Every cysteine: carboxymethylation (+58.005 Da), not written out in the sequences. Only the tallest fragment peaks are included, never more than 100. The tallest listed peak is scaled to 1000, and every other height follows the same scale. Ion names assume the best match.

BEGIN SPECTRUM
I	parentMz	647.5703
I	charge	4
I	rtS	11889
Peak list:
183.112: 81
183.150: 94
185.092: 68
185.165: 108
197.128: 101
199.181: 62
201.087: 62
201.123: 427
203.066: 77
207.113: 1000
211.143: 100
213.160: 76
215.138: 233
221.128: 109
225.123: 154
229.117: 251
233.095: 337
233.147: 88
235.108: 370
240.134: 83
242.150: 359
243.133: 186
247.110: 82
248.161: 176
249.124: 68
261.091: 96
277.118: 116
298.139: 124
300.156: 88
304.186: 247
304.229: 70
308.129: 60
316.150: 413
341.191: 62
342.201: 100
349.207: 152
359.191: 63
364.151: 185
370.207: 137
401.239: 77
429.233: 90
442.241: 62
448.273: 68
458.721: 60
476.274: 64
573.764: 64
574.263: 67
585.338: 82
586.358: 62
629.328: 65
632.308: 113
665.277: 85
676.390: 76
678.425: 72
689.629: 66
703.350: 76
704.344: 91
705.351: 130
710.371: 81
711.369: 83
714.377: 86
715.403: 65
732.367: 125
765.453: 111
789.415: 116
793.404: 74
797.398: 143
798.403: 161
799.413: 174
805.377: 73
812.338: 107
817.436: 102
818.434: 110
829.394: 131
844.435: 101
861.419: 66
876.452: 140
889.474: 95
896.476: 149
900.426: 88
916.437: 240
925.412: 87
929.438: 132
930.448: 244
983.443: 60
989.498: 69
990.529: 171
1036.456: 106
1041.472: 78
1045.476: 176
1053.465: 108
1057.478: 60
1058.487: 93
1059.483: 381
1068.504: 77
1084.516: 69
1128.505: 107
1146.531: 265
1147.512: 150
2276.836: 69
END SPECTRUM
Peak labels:
y2+ +TK	248.161
y3+ +T	349.207
y4+ +V	448.273
y5+ +H	585.338
y6+ +E	714.377
y7+ +D	829.394
y8+ +S	916.437
y8++	458.721
y9+ +E	1045.476
y10+ +T	1146.531
y10++	573.764
b2+ +LS	201.123
b3+ +D	316.150
b4+ +L	429.233
y10-H2O+	1128.505
y16-H2O++	900.426
b2-H2O+	183.112
b3-H2O+	298.139
a4+	401.239
int DLL	342.201
y10++ 13C	574.263
Best candidate: LSDLLEVDKDEALTESDEHVTTK [near certain]
Modified residues: none | Molecular formula: C109H179N27O45 | Calculated mass: 2586.2548 Da | Mass error: -1.1 ppm | Intensity explained: 23% | Backbone bonds with an ion: 12 of 22 | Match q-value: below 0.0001 | Taxon: Callithrix jacchus | Observed mass: 2586.252 Da | Residues the ladder does not order: L1-S2, L5-L13, T22-K23
Probably co-isolated: SFEMSSFVETK/2 at m/z 646.30, with b2+ 235.108, b3+ 364.151, y4+ 476.274, y6+ 710.371, y7+ 797.398, y9+ 1057.478

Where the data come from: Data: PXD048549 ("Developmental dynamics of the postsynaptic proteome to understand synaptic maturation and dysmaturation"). Species listed for the study: Callithrix jacchus and Mus musculus. The sample: health: normal; time: adult; extract: postsynaptic density fraction. Digestion enzyme: trypsin. Acquisition: HCD on Q Exactive HF-X.